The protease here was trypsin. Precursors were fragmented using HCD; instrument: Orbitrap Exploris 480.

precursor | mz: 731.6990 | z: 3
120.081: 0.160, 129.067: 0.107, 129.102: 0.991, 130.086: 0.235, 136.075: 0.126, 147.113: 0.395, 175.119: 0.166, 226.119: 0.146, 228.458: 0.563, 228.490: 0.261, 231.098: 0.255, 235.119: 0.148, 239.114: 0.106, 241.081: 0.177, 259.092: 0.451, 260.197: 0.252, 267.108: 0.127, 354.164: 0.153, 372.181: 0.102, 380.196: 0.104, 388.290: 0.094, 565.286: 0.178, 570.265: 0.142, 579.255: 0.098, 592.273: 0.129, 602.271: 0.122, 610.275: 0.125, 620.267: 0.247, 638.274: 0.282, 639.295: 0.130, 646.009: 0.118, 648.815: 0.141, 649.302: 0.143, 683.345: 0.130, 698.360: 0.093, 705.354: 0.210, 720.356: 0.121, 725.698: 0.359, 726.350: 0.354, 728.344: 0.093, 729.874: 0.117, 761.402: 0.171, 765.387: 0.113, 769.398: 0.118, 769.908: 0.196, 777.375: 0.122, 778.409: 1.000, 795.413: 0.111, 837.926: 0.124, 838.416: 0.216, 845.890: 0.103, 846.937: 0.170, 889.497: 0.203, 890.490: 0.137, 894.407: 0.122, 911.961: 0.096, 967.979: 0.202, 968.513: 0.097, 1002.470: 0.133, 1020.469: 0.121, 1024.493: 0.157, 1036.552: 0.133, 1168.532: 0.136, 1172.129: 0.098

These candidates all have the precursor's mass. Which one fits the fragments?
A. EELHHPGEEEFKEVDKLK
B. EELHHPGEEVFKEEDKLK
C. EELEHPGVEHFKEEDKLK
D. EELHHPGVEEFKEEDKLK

Pick C, EELEHPGVEHFKEEDKLK.

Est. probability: 0.99
Explained peaks: immonium F (120.081), y(1)-18 (129.102), y(1)-17 (130.086), y(1) (147.113), a(2) (231.098), internal HP (235.119), internal EH-28 (239.114), b(2)-18 (241.081), b(2) (259.092), y(2) (260.197), internal EH (267.108), b(3)-18 (354.164), b(3) (372.181), y(3) (388.290), b(10)-18^2+ (570.265), b(10)^2+ (579.255), b(5)-18 (620.267), b(5) (638.274), precursor-18^3+ (725.698), y(12)^2+ (729.874), y(6) (761.402), y(13)-18^2+ (769.398), y(13)^2+ (778.409), y(14)-18^2+ (837.926), y(14)-17^2+ (838.416), b(14)^2+ (845.890), y(14)^2+ (846.937), y(7) (889.497), b(15)-18^2+ (894.407), b(9) (1020.469), y(8) (1036.552)